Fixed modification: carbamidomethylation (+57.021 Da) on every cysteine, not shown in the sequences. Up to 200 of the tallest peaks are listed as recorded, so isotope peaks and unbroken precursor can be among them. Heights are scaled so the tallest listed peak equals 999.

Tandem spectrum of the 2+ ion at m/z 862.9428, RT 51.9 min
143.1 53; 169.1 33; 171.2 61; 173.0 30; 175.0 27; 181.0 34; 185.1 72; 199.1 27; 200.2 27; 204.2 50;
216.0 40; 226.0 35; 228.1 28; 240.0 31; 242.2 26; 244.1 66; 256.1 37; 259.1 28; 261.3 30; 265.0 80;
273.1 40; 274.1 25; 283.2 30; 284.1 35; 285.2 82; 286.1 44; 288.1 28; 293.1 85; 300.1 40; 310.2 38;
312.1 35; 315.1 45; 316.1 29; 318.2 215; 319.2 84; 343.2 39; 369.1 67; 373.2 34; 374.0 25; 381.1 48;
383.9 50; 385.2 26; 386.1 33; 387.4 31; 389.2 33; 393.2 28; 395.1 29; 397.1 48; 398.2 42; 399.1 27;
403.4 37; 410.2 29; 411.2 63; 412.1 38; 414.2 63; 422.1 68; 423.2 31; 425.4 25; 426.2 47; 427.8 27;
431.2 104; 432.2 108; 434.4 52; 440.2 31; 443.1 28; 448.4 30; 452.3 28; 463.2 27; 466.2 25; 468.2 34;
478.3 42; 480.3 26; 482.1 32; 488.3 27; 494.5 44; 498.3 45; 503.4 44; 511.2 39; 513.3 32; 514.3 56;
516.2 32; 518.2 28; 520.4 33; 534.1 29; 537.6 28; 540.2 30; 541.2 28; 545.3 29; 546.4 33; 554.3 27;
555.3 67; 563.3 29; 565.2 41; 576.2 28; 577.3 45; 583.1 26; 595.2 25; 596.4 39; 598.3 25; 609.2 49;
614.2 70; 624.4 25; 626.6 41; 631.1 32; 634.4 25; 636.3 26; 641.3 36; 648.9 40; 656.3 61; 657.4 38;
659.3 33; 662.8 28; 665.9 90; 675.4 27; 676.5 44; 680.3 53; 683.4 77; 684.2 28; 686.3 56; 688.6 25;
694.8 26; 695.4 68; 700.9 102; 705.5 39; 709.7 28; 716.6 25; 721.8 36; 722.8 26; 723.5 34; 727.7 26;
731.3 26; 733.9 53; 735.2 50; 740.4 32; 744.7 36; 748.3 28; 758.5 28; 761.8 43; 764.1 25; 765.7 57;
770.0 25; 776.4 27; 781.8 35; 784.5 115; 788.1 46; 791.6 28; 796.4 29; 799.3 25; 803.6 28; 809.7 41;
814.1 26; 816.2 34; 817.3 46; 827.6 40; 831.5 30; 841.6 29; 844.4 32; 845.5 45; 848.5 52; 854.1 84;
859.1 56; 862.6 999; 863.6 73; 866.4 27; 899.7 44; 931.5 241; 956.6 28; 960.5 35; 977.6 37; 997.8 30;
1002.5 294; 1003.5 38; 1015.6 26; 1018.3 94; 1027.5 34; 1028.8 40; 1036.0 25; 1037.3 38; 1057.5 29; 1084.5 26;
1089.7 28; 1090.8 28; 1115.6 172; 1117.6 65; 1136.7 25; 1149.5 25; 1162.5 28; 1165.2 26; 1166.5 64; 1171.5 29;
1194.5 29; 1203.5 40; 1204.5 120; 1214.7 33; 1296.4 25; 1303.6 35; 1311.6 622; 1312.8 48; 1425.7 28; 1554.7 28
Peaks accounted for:
ion	m/z
a2	143.1
b2	171.2
y1	185.1
b3	285.2
y3-H2O	393.2
y3	411.2
b4	414.2
y4-H2O	480.3
y4	498.3
b5	511.2
y5	555.3
y12 2+	656.3
y6	683.4
y6 13C	684.2
a7	695.4
b7-H2O	705.5
b7	723.5
b8-H2O	776.4
y7	784.5
p-H2O 2+	854.1
y8	931.5
y9	1002.5
y9 13C	1003.5
y10	1115.6
y11	1214.7
y12	1311.6
y12 13C	1312.8
Leading candidate: VANEPVLAFTQGSPER[+10.0083], probability 99%
Molecular formula: C69[13C]6H119N17[15N]4O25
Calculated mass: 1723.8769 Da
Mass error: -3.4 ppm
Intensity explained: 25%
Bonds covered: 13 of 15
Protein: Delta-1-pyrroline-5-carboxylate dehydrogenase, mitochondrial (ALDH4A1, P30038)
Species: Homo sapiens
Observed mass: 1723.871 Da

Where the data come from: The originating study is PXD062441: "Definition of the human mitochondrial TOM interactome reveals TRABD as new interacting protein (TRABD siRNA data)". The biological source of the sample is Homo sapiens. For digestion, trypsin was used. Data were collected with HCD fragmentation on Orbitrap Ascend. Fragment tolerance: 0.5 m/z.